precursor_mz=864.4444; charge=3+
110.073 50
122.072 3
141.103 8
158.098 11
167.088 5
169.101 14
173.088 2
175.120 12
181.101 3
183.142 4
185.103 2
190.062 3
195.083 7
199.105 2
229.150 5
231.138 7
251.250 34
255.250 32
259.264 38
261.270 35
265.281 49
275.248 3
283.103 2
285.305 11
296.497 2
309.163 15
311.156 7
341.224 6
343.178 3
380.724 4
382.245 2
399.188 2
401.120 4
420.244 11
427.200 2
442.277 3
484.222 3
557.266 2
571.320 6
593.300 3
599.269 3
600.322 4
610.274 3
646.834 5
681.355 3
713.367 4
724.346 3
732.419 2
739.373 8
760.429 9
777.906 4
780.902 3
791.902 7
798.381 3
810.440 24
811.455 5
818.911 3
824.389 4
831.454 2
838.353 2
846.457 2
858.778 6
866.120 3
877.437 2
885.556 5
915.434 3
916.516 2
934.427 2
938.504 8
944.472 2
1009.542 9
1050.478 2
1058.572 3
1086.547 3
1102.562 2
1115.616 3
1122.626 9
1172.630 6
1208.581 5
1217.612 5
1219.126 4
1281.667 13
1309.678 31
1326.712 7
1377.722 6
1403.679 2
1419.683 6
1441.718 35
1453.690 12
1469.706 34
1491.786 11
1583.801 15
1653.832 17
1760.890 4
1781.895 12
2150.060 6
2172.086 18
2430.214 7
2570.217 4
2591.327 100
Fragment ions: 175.12 = y1; 442.28 = y4; 571.32 = y5; 810.44 = y8; 938.50 = y9; 1009.54 = y10; 1122.63 = y11; 824.39 = y16^2; 1760.89 = y17; 2172.09 = y22; 1086.55 = y22^2; 420.24 = b1; 760.43 = b5; 831.45 = b6; 1058.57 = b8; 1115.62 = b9; 1172.63 = b10; 1309.68 = b11; 1469.71 = b12; 791.90 = b13^2; 1653.83 = b14; 1781.90 = b15; 2150.06 = b19; 600.32 = b3-18; 646.83 = b11-17^2; 818.91 = b14-17^2; 732.42 = a5; 1441.72 = a12; 858.78 = p-17^3; 2591.33 = p; 110.07 = Imm-H
Hits:
* [+304.2071]-DPTAAALNGGHC[+57.0215]LAQPAAEPGLR 99%
Mods: a TMTpro tag on the N-terminus and carbamidomethylation on C12
Monoisotopic mass: 2590.3247 Da
Error: -5.1 ppm
Matched intensity: 47%
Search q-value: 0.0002
Neutral mass: 2590.311 Da
Order not fixed by the main ion series: P2-A5, P16-A18, P20-L22

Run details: Source organism: Cricetulus griseus. Recorded for this sample: run type: fraction series; strain: CHO-K1 GS; material: cells; extract: tryptic peptides, high pH reversed-phase fraction; fraction: fraction 2. The peptides come from proteins digested with trypsin. Acquisition was done on timsTOF Pro.